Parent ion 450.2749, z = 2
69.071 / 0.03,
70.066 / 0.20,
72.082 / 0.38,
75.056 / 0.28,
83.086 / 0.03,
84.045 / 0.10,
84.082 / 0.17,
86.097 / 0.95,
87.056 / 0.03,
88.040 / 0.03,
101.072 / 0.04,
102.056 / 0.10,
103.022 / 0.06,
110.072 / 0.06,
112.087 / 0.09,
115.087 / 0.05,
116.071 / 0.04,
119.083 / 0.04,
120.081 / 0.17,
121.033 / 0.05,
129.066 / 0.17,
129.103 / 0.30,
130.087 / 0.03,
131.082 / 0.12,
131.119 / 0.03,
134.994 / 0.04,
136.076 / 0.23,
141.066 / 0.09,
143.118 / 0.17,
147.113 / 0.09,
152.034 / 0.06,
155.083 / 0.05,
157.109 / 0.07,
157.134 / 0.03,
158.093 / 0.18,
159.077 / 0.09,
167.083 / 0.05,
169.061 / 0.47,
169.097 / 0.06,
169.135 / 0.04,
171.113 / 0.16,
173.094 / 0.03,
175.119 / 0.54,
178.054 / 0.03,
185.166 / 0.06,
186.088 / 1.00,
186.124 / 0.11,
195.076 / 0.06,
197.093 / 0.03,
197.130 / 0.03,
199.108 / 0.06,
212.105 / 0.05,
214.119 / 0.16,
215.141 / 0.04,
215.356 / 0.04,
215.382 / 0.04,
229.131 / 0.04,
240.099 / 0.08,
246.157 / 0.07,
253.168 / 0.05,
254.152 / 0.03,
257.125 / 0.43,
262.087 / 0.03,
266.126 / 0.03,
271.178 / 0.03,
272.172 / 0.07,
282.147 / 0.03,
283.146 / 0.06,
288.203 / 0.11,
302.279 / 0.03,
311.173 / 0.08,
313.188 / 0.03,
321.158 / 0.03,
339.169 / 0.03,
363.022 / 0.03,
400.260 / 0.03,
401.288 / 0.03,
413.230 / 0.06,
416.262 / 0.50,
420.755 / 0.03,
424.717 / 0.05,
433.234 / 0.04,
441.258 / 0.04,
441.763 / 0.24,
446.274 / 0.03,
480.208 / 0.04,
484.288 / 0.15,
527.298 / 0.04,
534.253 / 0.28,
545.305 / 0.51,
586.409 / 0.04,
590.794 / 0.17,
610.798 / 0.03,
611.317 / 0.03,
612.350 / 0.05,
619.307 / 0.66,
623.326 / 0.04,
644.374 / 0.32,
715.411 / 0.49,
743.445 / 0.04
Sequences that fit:
#1 RVLDQIR (tentative, 55%)
Assignments:
y1	175.119
y2	288.203
y3	416.262
y5	644.374
y6	743.445
b4	484.288
b5	612.350
y1-H2O	157.109
y1-NH3	158.093
y2-NH3	271.178
prec-NH3++	441.763
immonium V	72.082
immonium Q-NH3	84.045
immonium L/I	86.097
immonium D	88.040
immonium Q	101.072
immonium R-NH3	112.087

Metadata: The protease here was trypsin. Instrument and fragmentation method: Q Exactive HF-X, HCD.